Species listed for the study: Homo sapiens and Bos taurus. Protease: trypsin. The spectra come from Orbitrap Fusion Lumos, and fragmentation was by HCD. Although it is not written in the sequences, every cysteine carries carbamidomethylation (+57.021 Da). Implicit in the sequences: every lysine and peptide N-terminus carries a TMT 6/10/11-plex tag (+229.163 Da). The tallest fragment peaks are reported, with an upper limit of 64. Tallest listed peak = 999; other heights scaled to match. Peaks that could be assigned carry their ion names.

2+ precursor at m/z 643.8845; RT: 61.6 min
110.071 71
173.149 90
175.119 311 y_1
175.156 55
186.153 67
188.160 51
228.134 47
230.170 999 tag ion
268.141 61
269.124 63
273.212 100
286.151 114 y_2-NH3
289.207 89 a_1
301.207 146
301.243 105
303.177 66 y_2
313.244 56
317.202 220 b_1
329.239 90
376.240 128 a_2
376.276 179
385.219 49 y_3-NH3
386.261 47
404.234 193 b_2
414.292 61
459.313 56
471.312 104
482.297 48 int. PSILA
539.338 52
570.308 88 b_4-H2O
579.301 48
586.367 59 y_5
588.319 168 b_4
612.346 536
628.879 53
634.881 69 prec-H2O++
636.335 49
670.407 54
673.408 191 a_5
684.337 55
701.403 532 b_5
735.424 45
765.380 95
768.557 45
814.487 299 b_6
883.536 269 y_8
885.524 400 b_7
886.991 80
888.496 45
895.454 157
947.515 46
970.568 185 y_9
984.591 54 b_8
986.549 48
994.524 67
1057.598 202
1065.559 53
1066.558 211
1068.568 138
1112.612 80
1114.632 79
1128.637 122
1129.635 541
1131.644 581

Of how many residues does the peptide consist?
Length: 10 residues.

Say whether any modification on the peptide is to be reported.
Negative.

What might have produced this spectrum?
SSPSILAVQR
P(correct): 0.99

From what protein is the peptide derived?
Chromodomain-helicase-DNA-binding protein 1 (CHD1, O14646, Homo sapiens), residues 89 to 98 (not unique: other genes encoding it, 1).

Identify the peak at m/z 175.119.
The signal at m/z 175.119 corresponds to y_1, namely the last residue (R), charge 1+.